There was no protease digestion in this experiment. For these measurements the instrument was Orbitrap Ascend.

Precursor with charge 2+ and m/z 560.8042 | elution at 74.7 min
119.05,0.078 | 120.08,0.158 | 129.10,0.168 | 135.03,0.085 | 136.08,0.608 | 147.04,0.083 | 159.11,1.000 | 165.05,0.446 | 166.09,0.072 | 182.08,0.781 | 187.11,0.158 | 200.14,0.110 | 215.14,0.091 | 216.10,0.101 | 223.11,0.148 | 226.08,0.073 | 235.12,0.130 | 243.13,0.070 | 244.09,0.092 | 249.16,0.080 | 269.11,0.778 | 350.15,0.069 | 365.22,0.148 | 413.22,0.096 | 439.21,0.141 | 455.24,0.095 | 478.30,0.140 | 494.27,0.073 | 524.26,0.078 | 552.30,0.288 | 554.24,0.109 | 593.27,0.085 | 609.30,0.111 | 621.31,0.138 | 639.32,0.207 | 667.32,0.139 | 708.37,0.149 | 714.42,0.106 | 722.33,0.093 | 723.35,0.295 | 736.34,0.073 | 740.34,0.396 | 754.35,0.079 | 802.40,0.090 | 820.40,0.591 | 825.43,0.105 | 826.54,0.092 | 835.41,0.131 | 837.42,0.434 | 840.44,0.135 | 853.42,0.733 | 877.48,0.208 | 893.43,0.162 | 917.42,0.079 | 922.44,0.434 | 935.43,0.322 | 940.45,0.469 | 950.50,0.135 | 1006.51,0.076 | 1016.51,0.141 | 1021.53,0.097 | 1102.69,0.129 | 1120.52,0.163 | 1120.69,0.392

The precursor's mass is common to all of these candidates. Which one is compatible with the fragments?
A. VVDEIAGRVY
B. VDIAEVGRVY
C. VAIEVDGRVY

Best fit: C
How many b and y ions does each candidate match? 3 for A, 3 for B and 7 for C.

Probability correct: 99%
Ions assigned: {"y1": 182.08, "y4": 494.27, "y5": 609.30, "y6": 708.37, "y7": 837.42, "y8": 950.50, "y9": 1021.53, "precursor-NH3++": 552.30, "imm(Y)": 136.08}
Likely co-fragmented peptide: SVDPHGFISY/2 at m/z 561.27, with b2 187.11, y2 269.11, b6 593.27, y6 723.35, b7 740.34, y7 820.40, b8 853.42, y8 935.43, b9 940.45